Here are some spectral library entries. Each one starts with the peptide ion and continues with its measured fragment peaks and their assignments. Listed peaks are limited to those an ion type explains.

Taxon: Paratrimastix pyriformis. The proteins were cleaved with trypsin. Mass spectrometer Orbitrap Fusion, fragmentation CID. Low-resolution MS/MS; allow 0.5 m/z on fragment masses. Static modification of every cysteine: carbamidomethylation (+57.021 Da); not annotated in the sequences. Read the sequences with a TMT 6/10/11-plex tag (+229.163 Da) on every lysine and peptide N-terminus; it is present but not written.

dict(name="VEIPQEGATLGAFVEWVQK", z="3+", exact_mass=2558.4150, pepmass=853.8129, mass=[376.27, 458.22, 504.34, 505.39, 571.34, 603.29, 604.33, 625.51, 698.84, 754.22, 772.38, 789.35, 821.68, 886.16, 925.53, 1267.76], relInt=[397, 107, 1000, 414, 303, 609, 149, 236, 345, 110, 499, 411, 462, 320, 138, 253], ion=["y1", "b2", "y2", "y2 isotope", "b3", "y3", "y3 isotope", "b10-H2O^2+", "b12^2+", "y11^2+", "b13^2+", "y12^2+ or y4", "b14^2+", "b15^2+", "b6", "b10"])
Estimated confidence: 99%

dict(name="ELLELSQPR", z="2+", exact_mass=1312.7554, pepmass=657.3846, mass=[255.22, 272.20, 331.28, 359.24, 444.39, 472.28, 487.36, 557.29, 585.48, 600.28, 601.28, 648.48, 711.38, 714.39, 715.38, 729.41, 799.60, 827.60, 828.71, 842.41, 896.43, 914.51, 955.59, 1024.67, 1042.64, 1139.64], relInt=[252, 143, 136, 368, 88, 323, 166, 71, 390, 799, 96, 464, 73, 1000, 159, 325, 55, 364, 51, 386, 117, 185, 485, 371, 387, 54], ion=["y2-NH3", "y2", "a1", "b1", "a2", "b2", "y4", "a3", "b3", "y5", "y5 isotope", "p-H2O^2+", "y6-H2O", "b4", "b4 isotope", "y6", "a5", "b5", "b5 isotope", "y7", "b6-H2O", "b6", "y8", "b7-H2O", "b7", "b8"])
Estimated confidence: 99%

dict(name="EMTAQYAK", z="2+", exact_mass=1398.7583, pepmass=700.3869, mass=[331.29, 359.30, 360.26, 376.37, 447.36, 448.37, 462.36, 490.28, 491.13, 563.27, 573.30, 591.35, 610.48, 634.34, 644.34, 662.29, 663.35, 691.59, 721.40, 738.49, 762.42, 790.42, 809.46, 892.58, 910.66, 953.59, 1023.62, 1024.64], relInt=[280, 703, 28, 609, 676, 31, 122, 516, 37, 117, 79, 627, 829, 99, 100, 485, 33, 1000, 178, 540, 115, 803, 703, 47, 776, 596, 28, 577], ion=["a1", "b1", "b1 isotope", "y1", "y2", "y2 isotope", "a2", "b2", "b2 isotope", "a3", "b3-H2O", "b3", "y3", "a4", "b4-H2O", "b4", "b4 isotope", "p-H2O^2+", "y4-NH3", "y4", "a5", "b5", "y5", "y6-H2O", "y6", "b6", "y7-H2O", "b7"])
Estimated confidence: 99%

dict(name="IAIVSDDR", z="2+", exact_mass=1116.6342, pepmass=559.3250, mass=[175.21, 272.19, 273.18, 290.22, 315.34, 343.30, 414.34, 475.21, 492.28, 527.37, 550.37, 591.26, 626.53, 704.33, 713.49, 775.39, 810.48, 828.58, 943.73], relInt=[154, 11, 41, 605, 29, 70, 64, 12, 12, 96, 63, 22, 95, 32, 27, 113, 33, 1000, 208], ion=["y1", "y2-H2O", "y2-NH3", "y2", "a1", "b1", "b2", "y4-NH3", "y4", "b3", "p-H2O^2+", "y5", "b4", "y6", "b5", "y7", "b6-H2O", "b6", "b7"])
Estimated confidence: 99%

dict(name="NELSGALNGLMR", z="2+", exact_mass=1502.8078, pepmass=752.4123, mass=[289.19, 316.20, 344.37, 445.29, 458.25, 473.26, 474.16, 476.30, 558.31, 573.35, 586.29, 590.44, 645.38, 655.44, 673.34, 703.44, 730.31, 743.76, 773.45, 801.50, 831.52, 914.53, 918.65, 1028.57, 1031.67, 1085.82, 1142.71, 1160.70, 1161.54, 1181.70, 1198.70, 1329.77, 1330.80], relInt=[57, 48, 184, 141, 132, 503, 33, 52, 48, 64, 273, 87, 37, 29, 170, 93, 138, 1000, 52, 301, 234, 204, 558, 127, 547, 179, 49, 188, 33, 40, 172, 179, 42], ion=["y2-NH3", "a1", "b1", "a2", "y4-H2O", "b2", "b2 isotope", "y4", "a3", "y5-NH3", "b3", "y5", "a4", "b4-H2O", "b4", "y6", "b5", "p-H2O^2+", "a6", "b6", "y8", "b7", "y9", "b8", "y10", "b9", "y11-H2O", "y11", "y11 isotope", "b10-NH3", "b10", "b11", "b11 isotope"])
Estimated confidence: 99%